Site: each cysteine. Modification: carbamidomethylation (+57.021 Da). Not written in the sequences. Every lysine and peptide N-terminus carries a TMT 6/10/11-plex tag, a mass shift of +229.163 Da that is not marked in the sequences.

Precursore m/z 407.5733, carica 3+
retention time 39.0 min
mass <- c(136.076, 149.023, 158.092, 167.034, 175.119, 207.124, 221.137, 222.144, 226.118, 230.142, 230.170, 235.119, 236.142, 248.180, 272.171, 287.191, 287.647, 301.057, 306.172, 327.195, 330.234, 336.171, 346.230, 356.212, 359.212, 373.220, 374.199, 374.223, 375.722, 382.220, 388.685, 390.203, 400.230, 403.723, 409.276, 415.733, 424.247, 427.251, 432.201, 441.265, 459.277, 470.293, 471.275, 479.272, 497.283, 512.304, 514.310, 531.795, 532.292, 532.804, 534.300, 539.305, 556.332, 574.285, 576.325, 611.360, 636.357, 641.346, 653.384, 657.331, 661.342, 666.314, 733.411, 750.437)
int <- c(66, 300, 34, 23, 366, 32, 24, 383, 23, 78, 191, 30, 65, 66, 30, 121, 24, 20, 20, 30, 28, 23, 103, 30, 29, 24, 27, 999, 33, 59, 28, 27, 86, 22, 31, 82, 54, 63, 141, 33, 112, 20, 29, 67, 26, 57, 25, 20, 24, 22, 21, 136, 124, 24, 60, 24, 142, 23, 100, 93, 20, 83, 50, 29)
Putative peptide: GSPPPPQRR
Confidence: 99%
Runners-up: none in contention
Monoisotopic mass: 1219.6988 Da
Matched intensity: 60%
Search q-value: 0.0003
Protein's organism: Homo sapiens
Measured neutral mass: 1219.698 Da
Order not shown by the fragments: Q7-R8
Peak identities:
- 374.223: b2
- 175.119: y1
- 230.170: cleaved tag
- 636.357: y5-NH3
- 539.305: y4-NH3
- 556.332: y4
- 287.191: b1
- 459.277: y3
- 346.230: a2
- 653.384: y5
- 415.733: y7-NH3^2
- 230.142: y3^2
- 479.272: internal-PPQR
- 576.325: internal-PPPQR
- 382.220: internal-PQR
- 424.247: y7^2
- 733.411: y6-NH3
- 158.092: y1-NH3
- 441.265: y3-H2O
- 375.722: y6^2
- 327.195: y5^2
- 356.212: b2-H2O
- 471.275: b3
- 750.437: y6
- 226.118: internal-PQ

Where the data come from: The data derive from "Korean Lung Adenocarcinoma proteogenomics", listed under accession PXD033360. Species of origin: Homo sapiens. Sample details: material: lung tissue; clinical group: never-smoker lung adenocarcinoma without EGFR or ALK alteration; extract: tryptic peptides, high-pH reversed-phase fraction, global proteome; fraction: 12. Proteins were cut into peptides with trypsin. Spectra were acquired by HCD fragmentation; the instrument was Q Exactive.